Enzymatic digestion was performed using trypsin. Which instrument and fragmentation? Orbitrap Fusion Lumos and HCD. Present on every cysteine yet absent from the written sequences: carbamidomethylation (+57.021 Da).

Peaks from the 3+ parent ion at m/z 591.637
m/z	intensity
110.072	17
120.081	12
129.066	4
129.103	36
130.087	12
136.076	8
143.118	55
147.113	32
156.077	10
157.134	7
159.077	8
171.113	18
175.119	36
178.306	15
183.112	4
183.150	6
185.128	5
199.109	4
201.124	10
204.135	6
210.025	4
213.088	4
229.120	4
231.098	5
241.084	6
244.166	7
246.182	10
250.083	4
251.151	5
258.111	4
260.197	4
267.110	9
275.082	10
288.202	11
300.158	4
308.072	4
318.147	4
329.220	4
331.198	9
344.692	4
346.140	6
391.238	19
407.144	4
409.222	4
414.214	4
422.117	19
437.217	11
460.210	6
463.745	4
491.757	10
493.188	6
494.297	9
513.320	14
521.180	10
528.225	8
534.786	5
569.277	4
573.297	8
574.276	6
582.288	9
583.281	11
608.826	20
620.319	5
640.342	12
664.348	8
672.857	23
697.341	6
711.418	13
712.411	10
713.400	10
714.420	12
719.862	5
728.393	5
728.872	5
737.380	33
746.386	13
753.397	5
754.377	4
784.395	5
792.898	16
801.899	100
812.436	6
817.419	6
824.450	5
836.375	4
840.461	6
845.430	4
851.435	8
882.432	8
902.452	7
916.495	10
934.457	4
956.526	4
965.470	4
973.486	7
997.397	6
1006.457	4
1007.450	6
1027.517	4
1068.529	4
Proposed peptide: AVEEQGYREPTPIQR
Posterior probability: 99%
Molecular formula: C76H121N23O26
Cleavages seen: 9 of 14
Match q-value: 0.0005
Neutral mass: 1771.889 Da
Residues whose order the peaks leave open: G6-R8, P10-T11, P12-Q14
Peak assignments: 136.076 is imm. Y; 143.118 is a2+; 171.113 is b2+; 175.119 is y1+; 300.158 is b3+; 513.320 is y4+; 608.826 is y10++; 664.348 is y11-NH3++; 672.857 is y11++; 711.418 is y6+; 728.872 is y12-NH3++; 737.380 is y12++; 792.898 is y13-H2O++; 801.899 is y13++; 840.461 is y7+; 851.435 is y14++